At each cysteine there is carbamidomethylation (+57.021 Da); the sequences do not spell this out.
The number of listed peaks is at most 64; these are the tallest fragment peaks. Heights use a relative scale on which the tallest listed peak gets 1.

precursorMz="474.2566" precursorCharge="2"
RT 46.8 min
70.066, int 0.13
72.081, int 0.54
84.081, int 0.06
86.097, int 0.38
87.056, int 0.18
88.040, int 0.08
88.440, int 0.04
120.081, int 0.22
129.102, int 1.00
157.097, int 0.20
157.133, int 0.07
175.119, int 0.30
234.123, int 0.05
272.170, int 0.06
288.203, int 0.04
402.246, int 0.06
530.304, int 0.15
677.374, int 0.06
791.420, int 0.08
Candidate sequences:
1) GVNFQNLR 0.99
Molecular formula: C41H66N14O12 | Precursor mass error: +0.2 ppm | Intensity explained: 87% | Cleavages seen: 6 of 7 | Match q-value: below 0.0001 | Measured neutral mass: 946.499 Da | Order not fixed by the main ion series: G1-V2
Annotated peaks: 72.081 V immonium, 86.097 L/I immonium, 87.056 N immonium, 120.081 F immonium, 129.102 a2+, 157.097 b2+, 175.119 y1+, 288.203 y2+, 402.246 y3+, 530.304 y4+, 677.374 y5+, 791.420 y6+

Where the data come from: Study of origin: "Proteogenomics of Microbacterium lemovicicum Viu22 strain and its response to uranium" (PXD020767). Sample: Microbacterium sp. LEw-1055. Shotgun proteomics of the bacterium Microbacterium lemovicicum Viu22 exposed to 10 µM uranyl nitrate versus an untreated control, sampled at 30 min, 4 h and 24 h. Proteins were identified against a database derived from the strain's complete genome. Sample details: strain: Viu22. Cleaved with trypsin. The peptides were measured on Q Exactive HF.